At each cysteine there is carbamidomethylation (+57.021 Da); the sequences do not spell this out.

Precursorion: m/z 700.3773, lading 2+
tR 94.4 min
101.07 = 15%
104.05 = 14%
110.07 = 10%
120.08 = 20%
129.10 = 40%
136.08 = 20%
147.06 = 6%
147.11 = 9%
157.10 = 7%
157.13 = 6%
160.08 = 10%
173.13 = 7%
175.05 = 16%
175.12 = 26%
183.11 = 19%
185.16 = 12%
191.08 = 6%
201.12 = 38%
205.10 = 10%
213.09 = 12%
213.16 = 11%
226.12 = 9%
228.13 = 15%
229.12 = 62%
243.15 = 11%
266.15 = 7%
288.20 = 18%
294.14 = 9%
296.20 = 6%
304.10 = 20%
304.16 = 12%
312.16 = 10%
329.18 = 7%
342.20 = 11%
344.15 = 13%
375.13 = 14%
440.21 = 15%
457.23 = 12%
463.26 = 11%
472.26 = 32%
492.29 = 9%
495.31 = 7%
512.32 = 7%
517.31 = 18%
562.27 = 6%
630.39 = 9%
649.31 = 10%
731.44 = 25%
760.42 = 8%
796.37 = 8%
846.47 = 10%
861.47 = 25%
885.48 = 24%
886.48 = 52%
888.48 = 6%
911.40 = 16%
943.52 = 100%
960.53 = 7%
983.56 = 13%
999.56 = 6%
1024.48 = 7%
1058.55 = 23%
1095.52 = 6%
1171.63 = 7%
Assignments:
| m/z | ion |
|---|---|
| 147.11 | y1 |
| 760.42 | y7 |
| 861.47 | y8 |
| 960.53 | y9 |
| 213.09 | b2 |
| 312.16 | b3 |
| 440.21 | b4 |
| 129.10 | y1-H2O |
| 943.52 | y9-NH3 |
| 472.26 | y9-NH3^2 |
| 294.14 | b3-H2O |
| 329.18 | int. TVQ |
| 101.07 | Imm-Q |
Sequence: [-17.0265]-QTVQVTTLDNGLK
Conf.: 99%
Formula: C60H102N16O22
Monoisotopic mass: 1398.7355 Da
Share of listed intensity explained: 28%
Bond coverage: 6 of 12
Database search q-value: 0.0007
From protein: Uncharacterized protein (NEMVEDRAFT_v1g243534, A7S8C3)
Position in protein: 50-62
Organism: Nematostella vectensis
Measured neutral mass: 1398.740 Da
Order not shown by the fragments: Q1-T2, T7-L12

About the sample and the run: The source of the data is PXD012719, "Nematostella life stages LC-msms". Derived from Nematostella vectensis. The digesting enzyme was trypsin. MS instrument: Q Exactive | fragmentation: HCD.